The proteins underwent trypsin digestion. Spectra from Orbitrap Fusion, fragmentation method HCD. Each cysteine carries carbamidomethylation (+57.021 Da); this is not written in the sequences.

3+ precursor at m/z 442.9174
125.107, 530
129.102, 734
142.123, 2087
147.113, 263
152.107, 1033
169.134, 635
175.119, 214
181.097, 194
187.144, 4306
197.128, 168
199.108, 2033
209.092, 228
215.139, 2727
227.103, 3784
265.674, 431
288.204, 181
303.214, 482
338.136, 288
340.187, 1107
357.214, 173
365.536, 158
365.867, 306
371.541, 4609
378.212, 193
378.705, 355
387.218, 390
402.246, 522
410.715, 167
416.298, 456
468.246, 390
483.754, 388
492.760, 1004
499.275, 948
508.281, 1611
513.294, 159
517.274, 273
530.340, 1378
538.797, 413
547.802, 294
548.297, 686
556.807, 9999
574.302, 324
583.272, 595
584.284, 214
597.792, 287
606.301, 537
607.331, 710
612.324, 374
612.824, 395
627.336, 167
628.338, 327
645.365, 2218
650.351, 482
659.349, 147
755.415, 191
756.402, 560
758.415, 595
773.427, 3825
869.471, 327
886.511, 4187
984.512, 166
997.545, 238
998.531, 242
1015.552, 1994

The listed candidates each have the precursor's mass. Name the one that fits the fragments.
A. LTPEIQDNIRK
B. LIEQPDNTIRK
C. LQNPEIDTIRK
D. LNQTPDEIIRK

A, namely LTPEIQDNIRK. Totals of matched b and y ions: 14 for A, 4 for B, 4 for C and 4 for D.

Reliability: 99%
Assigned peaks:
- y1, 147.113
- y2, 303.214
- y3, 416.298
- y4, 530.340
- y4^2, 265.674
- y5, 645.365
- y6, 773.427
- y6^2, 387.218
- y7, 886.511
- y8, 1015.552
- y8^2, 508.281
- y9^2, 556.807
- y9^3, 371.541
- y10^2, 607.331
- b2, 215.139
- y1-H2O, 129.102
- y5-NH3, 628.338
- y6-H2O, 755.415
- y6-NH3, 756.402
- y6-H2O^2, 378.212
- y6-NH3^2, 378.705
- y8-H2O, 997.545
- y8-NH3, 998.531
- y8-H2O^2, 499.275
- y9-H2O^2, 547.802
- y9-NH3^2, 548.297
- b2-H2O, 197.128
- a2, 187.144
- internal-TP-H2O, 181.097
- internal-TP, 199.108
- internal-PE-H2O, 209.092
- internal-PE, 227.103
- internal-PEI, 340.187
- internal-PEIQ, 468.246
- internal-PEIQD, 583.272